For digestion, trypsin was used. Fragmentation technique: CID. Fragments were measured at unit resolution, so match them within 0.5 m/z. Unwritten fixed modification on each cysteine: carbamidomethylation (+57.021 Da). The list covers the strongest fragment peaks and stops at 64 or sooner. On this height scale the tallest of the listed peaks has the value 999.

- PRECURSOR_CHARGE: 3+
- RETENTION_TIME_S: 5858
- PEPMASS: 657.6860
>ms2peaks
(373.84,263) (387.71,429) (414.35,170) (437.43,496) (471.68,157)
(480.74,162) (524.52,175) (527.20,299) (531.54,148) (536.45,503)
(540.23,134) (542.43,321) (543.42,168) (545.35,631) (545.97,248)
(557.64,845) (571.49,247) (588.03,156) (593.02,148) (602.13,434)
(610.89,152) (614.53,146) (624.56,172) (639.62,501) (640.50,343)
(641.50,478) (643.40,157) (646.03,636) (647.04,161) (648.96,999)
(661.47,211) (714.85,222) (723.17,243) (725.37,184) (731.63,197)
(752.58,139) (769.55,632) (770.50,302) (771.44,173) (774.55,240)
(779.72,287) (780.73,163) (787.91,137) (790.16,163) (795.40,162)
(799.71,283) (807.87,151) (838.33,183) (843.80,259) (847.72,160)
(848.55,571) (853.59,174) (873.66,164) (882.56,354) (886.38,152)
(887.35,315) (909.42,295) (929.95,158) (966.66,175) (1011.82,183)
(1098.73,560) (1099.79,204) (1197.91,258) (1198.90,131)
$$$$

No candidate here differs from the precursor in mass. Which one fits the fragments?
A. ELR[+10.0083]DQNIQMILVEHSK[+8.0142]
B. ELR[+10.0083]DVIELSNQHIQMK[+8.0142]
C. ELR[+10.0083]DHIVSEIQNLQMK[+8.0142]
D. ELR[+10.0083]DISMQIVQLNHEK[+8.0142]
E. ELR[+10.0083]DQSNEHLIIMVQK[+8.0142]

The answer is C. For the b and y ions, the match counts are 2 for A, 7 for B, 21 for C, 3 for D and 4 for E.

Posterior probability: 99%
Fragment assignments: 414.35 [y3], 437.43 [b7^2], 524.52 [b4], 536.45 [b9-18^2], 545.35 [b9^2], 593.02 [b10-18^2], 602.13 [b10^2], 641.50 [y5], 643.40 [b5-18], 661.47 [b5], 723.17 [b12^2], 769.55 [y6], 770.50 [y6 M+1], 774.55 [b6], 779.72 [b13^2], 843.80 [b14^2], 873.66 [b7], 882.56 [y7], 909.42 [b15^2], 1098.73 [y9], 1099.79 [y9 M+1]